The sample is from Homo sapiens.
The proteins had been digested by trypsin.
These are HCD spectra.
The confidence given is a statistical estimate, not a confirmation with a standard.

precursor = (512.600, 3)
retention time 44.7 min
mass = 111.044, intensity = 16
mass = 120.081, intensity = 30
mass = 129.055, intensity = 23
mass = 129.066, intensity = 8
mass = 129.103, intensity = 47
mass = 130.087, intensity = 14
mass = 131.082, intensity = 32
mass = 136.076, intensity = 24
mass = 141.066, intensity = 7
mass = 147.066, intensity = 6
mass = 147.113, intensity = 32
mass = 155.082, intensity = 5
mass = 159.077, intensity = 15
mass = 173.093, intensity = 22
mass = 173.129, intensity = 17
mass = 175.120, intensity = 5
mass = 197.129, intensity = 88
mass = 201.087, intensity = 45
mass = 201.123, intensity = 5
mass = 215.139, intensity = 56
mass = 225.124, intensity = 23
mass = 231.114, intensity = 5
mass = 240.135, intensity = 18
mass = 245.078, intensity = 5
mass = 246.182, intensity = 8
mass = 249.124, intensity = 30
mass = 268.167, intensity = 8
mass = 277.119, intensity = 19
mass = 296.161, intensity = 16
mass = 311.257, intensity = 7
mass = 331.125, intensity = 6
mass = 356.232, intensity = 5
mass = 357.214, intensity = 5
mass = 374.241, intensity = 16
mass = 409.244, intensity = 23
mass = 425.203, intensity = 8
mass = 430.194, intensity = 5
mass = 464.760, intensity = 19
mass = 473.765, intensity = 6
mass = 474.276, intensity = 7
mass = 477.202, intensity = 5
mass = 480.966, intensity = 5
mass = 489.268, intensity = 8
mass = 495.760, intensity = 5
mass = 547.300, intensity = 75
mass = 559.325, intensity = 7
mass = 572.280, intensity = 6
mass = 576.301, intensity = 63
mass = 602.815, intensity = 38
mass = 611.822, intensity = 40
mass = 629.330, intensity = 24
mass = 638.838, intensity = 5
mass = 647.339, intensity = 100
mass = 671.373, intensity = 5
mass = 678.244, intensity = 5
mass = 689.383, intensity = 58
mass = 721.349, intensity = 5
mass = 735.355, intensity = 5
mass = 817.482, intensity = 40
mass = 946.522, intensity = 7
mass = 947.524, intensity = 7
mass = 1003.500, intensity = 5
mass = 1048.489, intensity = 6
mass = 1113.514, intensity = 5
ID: ELAEFEKLSDQVK
ID confidence: highly likely
PTMs: none | Explained intensity: 71% | Cleavages seen: 11 of 12 | Source protein: Thialysine N-epsilon-acetyltransferase (SAT2, Q96F10) | Position in protein: 23-35 | Organism: Homo sapiens | Precursor neutral mass: 1534.778 Da
Identified fragments:
m/z 120.081: immonium F
m/z 129.103: y1-H2O
m/z 130.087: y1-NH3
m/z 147.113: y1
m/z 173.093: int(AE-CO)
m/z 173.129: int(LS-CO)
m/z 201.087: int(AE)
m/z 201.123: int(LS)
m/z 215.139: a2
m/z 225.124: b2-H2O
m/z 246.182: y2
m/z 249.124: int(EF-CO)
m/z 277.119: int(EF)
m/z 296.161: b3-H2O
m/z 331.125: int(SDQ)
m/z 356.232: y3-H2O
m/z 357.214: y3-NH3
m/z 374.241: y3
m/z 409.244: y7²⁺
m/z 425.203: b4-H2O
m/z 430.194: int(SDQV)
m/z 464.760: y8-H2O²⁺
m/z 473.765: y8²⁺
m/z 477.202: int(AEFE)
m/z 489.268: y4
m/z 547.300: y9²⁺
m/z 576.301: y5
m/z 602.815: y10-H2O²⁺
m/z 611.822: y10²⁺
m/z 647.339: y11²⁺
m/z 671.373: y6-H2O
m/z 689.383: y6
m/z 817.482: y7
m/z 946.522: y8
m/z 947.524: y8+i